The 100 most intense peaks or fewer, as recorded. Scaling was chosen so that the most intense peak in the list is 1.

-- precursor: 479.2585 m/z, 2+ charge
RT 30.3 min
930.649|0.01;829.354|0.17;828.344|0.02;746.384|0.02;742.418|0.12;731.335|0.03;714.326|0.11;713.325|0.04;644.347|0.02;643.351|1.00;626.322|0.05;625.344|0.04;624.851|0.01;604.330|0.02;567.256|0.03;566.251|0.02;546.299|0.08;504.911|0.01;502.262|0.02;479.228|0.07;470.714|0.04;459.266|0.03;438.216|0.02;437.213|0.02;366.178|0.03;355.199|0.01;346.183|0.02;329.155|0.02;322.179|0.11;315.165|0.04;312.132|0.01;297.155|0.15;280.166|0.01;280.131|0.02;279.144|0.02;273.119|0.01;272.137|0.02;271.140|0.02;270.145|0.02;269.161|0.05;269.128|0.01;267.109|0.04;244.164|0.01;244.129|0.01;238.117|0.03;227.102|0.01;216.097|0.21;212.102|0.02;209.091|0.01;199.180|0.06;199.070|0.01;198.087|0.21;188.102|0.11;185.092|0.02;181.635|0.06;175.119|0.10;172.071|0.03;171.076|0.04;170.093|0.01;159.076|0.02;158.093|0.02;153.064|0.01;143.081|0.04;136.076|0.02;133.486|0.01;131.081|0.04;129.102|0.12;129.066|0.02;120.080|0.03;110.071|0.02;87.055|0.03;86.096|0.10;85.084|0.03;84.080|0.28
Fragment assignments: y1 at 175.12 | y3 at 346.18 | y4 at 459.27 | y5 at 546.30 | y6 at 643.35 | y6 2+ at 322.18 | y7 at 742.42 | b2 at 216.10 | b3 at 315.17 | y1-NH3 at 158.09 | y2-NH3 at 272.14 | y3-NH3 at 329.16 | y6-H2O at 625.34 | y6-NH3 at 626.32 | b2-H2O at 198.09 | b2-NH3 at 199.07 | b3-H2O at 297.16 | a1 at 87.06 | a2 at 188.10 | int. GN at 172.07 | int. PS at 185.09 | int. PSLG at 355.20 | Imm-L/I at 86.10
Best hit: NTVPSLGNR
Assignment confidence: 99%
Mods: none; Intensity explained: 58%; Cleavages seen: 6 of 8; Observed mass: 956.502 Da

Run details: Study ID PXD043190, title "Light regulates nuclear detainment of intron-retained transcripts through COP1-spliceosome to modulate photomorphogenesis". The sample was taken from Arabidopsis thaliana. Immunoprecipitation of tagged DCS proteins, on-bead Lys-C/trypsin digestion, StageTip cleanup; Easy-nLC 1200 with a 35 cm C18 column, 75 min gradient; Orbitrap Eclipse DDA with HCD fragmentation and ion-trap MS2. Conditions of this sample: genotype: DCS1 overexpression (YFP tag); treatment: immunoprecipitation bait DCS1 (YFP tag). For digestion, trypsin was used. Fragmentation method: HCD.